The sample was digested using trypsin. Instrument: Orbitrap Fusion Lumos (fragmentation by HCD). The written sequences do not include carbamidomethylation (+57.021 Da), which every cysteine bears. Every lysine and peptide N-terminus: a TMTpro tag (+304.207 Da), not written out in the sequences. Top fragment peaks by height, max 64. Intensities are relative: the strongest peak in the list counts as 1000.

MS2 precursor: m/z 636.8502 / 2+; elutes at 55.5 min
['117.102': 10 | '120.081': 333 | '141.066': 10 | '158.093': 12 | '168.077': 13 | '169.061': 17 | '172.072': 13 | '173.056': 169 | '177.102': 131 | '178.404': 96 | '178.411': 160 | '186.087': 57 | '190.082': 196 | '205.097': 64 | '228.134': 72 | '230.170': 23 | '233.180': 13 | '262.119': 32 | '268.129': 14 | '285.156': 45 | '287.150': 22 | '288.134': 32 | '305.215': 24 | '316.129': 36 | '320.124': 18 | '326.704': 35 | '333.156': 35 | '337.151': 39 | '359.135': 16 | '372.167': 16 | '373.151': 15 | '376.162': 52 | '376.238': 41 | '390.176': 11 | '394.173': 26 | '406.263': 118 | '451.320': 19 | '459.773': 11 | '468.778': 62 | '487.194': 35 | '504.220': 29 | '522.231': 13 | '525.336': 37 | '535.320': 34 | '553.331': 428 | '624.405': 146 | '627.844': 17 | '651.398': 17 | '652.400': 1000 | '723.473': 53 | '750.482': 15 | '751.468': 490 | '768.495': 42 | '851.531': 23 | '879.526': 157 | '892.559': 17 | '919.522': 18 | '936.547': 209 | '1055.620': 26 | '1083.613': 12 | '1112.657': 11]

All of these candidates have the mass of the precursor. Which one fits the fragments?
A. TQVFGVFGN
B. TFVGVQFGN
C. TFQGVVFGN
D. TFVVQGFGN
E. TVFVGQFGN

D
Count the b and y ions that match: 5 for A, 7 for B, 6 for C, 11 for D and 8 for E.

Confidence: 99%
Labelled peaks: 120.081 imm(F), 158.093 internal-QG-CO, 172.072 y2-H2O, 173.056 y2-NH3, 177.102 internal-GF-CO, 186.087 internal-QG, 190.082 y2, 205.097 internal-GF, 228.134 internal-VQ, 262.119 internal-GFG, 285.156 internal-VQG, 305.215 intact tag, 320.124 y3-NH3, 333.156 internal-QGF, 337.151 y3, 376.162 y4-H2O, 390.176 internal-QGFG, 394.173 y4, 406.263 b1, 522.231 y5, 525.336 a2, 535.320 b2-H2O, 553.331 b2, 624.405 a3, 627.844 precursor-H2O++, 652.400 b3, 723.473 a4, 751.468 b4, 851.531 a5, 879.526 b5, 919.522 b6-NH3, 936.547 b6, 1055.620 a7, 1083.613 b7